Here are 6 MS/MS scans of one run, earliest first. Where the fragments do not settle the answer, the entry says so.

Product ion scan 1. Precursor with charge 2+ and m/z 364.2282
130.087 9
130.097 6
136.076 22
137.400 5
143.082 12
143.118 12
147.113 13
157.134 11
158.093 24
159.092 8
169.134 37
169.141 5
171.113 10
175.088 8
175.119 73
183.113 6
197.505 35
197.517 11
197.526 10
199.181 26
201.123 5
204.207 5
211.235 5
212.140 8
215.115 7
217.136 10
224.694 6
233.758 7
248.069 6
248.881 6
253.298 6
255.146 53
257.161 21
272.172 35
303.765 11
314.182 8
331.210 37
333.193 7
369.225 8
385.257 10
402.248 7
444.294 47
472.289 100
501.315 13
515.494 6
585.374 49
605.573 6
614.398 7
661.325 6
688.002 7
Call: AALSLPR
Probability correct: 98%
Fragment annotation:
143.082,b2
158.093,y1-NH3
175.119,y1
183.113,internal LS-H2O
201.123,internal LS
255.146,y2-NH3
272.172,y2
385.257,y3
472.289,y4
585.374,y5

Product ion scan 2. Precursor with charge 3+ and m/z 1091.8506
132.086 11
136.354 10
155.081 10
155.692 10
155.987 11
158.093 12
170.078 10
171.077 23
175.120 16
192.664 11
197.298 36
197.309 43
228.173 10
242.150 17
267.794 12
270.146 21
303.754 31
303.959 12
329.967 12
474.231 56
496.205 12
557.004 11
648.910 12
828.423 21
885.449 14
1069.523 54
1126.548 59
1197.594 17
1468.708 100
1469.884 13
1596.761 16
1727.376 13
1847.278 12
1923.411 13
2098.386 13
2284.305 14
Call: GP[+15.9949]SGP[+15.9949]P[+15.9949]GPDGNKGEP[+15.9949]GVLGAP[+15.9949]GTAGPSGPSGLP[+15.9949]GER
Probability correct: 15%
Runners-up: GP[+15.9949]SGPP[+15.9949]GP[+15.9949]DGNKGEP[+15.9949]GVLGAP[+15.9949]GTAGPSGPSGLP[+15.9949]GER (15%); GPSGP[+15.9949]P[+15.9949]GP[+15.9949]DGNKGEP[+15.9949]GVLGAP[+15.9949]GTAGPSGPSGLP[+15.9949]GER (10%)
Same sequence; the site is what is uncertain.
Fragment annotation (best match):
155.081,internal GP
158.093,y1-NH3
171.077,b2
175.120,y1
242.150,internal LGA
270.146,internal P[+15.9949]GV
474.231,y4
496.205,internal P[+15.9949]P[+15.9949]GPD
828.423,y8
885.449,y9
1069.523,y11
1126.548,y12
1197.594,y13
1468.708,y16
1596.761,y18

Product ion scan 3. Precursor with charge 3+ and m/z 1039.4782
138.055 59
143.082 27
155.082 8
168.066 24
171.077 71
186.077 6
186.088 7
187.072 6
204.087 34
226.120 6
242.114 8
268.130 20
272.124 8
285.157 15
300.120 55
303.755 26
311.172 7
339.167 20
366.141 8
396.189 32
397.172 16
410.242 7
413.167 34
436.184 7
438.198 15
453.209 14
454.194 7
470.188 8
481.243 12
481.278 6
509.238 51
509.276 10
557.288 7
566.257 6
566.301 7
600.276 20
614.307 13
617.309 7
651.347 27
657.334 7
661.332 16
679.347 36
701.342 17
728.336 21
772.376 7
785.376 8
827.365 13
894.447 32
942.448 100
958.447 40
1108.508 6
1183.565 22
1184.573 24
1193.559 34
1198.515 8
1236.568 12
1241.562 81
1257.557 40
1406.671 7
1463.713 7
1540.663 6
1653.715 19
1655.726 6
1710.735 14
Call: GLP[+15.9949]GPP[+15.9949]GAP[+15.9949]GPQGFQGP[+15.9949]P[+15.9949]GEP[+15.9949]GEP[+15.9949]GASGPMGPR
Probability correct: 40%
Fragment annotation:
242.114,internal P[+15.9949]GA
268.130,internal P[+15.9949]GP
300.120,internal P[+15.9949]GE
339.167,internal PP[+15.9949]GA
396.189,internal P[+15.9949]GPQ
413.167,internal P[+15.9949]P[+15.9949]GE
438.198,internal P[+15.9949]GPP[+15.9949]G
453.209,internal P[+15.9949]GPQG
470.188,internal P[+15.9949]GEP[+15.9949]G
509.238,internal P[+15.9949]GPP[+15.9949]GA
557.288,y5
600.276,internal P[+15.9949]GPQGF
614.307,y6
651.347,a8
661.332,b8-H2O
679.347,b8
701.342,y7
772.376,y8
827.365,y17 2+
942.448,y10
1241.562,y13
1406.671,b15
1463.713,b16
1540.663,y16
1653.715,y17
1710.735,y18

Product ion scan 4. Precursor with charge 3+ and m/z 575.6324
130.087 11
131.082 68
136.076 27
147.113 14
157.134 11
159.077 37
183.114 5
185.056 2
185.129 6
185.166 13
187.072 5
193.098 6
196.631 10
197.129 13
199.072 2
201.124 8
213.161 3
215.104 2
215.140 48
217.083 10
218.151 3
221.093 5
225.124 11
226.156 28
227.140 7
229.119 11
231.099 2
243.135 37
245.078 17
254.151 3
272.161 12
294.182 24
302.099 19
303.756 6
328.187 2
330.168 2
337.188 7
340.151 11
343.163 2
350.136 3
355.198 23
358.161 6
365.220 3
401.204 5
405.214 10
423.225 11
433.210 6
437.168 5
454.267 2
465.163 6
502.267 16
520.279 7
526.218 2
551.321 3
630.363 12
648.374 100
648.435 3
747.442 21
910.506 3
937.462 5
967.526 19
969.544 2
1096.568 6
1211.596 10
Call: SALELDEGYVPKEFK
Probability correct: 99%
Fragment annotation:
130.087,y1-NH3
131.082,a2
136.076,Imm-Y
147.113,y1
157.134,internal AL-CO
159.077,b2
185.129,internal AL
187.072,internal EG
193.098,internal GY-CO
197.129,internal VP
201.124,internal LD-CO
215.140,internal LE-CO
217.083,internal DE-CO
221.093,internal GY
225.124,internal LE-H2O
226.156,internal PK
229.119,internal LD
243.135,internal LE
245.078,internal DE
254.151,b3-H2O
272.161,b3
294.182,y2
302.099,internal DEG
337.188,internal PKE-H2O
340.151,internal ELD-H2O
350.136,internal EGY
355.198,internal PKE
358.161,internal ELD
365.220,y6-H2O 2+
401.204,b4
405.214,y3-H2O
423.225,y3
454.267,internal VPKE
465.163,internal DEGY
502.267,internal PKEF
551.321,y4
630.363,y5-H2O
648.374,y5
747.442,y6
910.506,y7
967.526,y8
1096.568,y9
1211.596,y10

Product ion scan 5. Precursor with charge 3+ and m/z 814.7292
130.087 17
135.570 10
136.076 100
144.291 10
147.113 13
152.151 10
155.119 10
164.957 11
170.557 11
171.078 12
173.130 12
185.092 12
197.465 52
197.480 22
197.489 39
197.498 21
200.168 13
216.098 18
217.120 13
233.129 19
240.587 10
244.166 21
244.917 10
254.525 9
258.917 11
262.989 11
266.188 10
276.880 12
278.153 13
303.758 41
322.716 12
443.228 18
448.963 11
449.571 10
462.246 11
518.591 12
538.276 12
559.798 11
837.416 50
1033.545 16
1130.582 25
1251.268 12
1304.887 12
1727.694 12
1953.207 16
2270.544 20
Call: SQEDPYLSIYDPPVPDFTVMK with an M+1 precursor
Probability correct: 90%
Fragment annotation:
130.087,y1-NH3
136.076,Imm-Y
147.113,y1
216.098,b2
278.153,y2
837.416,y7
1033.545,y9
1130.582,y10

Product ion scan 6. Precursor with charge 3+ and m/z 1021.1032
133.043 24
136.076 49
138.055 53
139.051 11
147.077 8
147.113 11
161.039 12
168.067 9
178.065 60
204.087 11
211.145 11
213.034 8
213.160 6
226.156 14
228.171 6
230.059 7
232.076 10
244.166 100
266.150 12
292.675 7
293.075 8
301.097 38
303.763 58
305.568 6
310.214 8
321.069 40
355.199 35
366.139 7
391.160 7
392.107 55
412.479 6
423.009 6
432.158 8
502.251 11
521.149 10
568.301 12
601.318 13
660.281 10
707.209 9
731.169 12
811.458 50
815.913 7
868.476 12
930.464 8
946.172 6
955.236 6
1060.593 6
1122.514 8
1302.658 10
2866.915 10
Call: C[+57.0215]C[+57.0215]TATMC[+57.0215]QELC[+57.0215]YEHC[+57.0215]VC[+57.0215]FVLPPPK with an M+1 precursor
Probability correct: 35%
Fragment annotation:
133.043,a1
136.076,Imm-Y
147.113,y1
226.156,y2-H2O
244.166,y2
293.075,a2
310.214,internal VLP
321.069,b2

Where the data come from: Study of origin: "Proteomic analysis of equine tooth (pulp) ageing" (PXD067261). Source species: Equus caballus. The sample: material: dental pulp of cheek tooth; extract: guanidine hydrochloride extract. Enzymatic digestion was performed using trypsin. MS used: Q Exactive HF.